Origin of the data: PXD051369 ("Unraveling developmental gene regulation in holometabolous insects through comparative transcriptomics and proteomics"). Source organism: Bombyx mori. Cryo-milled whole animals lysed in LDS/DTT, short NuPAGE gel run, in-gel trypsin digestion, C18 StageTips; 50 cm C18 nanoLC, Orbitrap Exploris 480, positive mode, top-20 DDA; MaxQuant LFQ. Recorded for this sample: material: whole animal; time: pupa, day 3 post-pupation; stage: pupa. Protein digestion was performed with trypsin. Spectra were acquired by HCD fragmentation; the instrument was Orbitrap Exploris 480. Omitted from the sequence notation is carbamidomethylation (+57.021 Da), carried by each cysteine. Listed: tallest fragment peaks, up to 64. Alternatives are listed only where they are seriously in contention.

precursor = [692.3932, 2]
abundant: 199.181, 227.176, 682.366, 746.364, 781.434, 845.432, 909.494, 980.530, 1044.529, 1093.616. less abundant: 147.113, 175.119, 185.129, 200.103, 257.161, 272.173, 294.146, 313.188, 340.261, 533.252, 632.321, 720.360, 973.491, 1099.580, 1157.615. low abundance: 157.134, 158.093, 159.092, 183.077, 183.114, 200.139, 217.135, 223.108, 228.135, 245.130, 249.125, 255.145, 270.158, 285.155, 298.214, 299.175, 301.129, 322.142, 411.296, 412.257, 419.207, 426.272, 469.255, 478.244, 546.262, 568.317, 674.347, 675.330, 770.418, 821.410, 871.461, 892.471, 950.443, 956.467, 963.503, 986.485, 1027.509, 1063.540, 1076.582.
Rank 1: IIIAQVNVNM[Oxidation]PR (0.99)
Theoretical neutral mass: 1382.7704 Da
Precursor error: +1.0 ppm
Intensity explained: 80%
Backbone bonds with an ion: 10 of 11
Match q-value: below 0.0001
Identified fragments: int IA-CO = 157.134 | y(1)-NH3 = 158.093 | y(1) = 175.119 | int IA = 185.129 | a(2) = 199.181 | int AQ = 200.103 | int QV-CO = 200.139 | b(2) = 227.176 | int QV = 228.135 | y(2)-NH3 = 255.145 | y(2) = 272.173 | int IIA = 298.214 | int AQV = 299.175 | int IAQ = 313.188 | b(3) = 340.261 | b(4) = 411.296 | int IAQV = 412.257 | y(3) = 419.207 | int IIAQ = 426.272 | y(4)-CH4SO = 469.255 | y(4) = 533.252 | y(5) = 632.321 | y(6)-CH4SO = 682.366 | y(6) = 746.364 | y(7)-CH4SO = 781.434 | y(7) = 845.432 | y(8)-CH4SO = 909.494 | y(8)-NH3 = 956.467 | y(8) = 973.491 | y(9)-CH4SO = 980.530 | y(9)-NH3 = 1027.509 | y(9) = 1044.529 | y(10)-CH4SO = 1093.616 | y(10) = 1157.615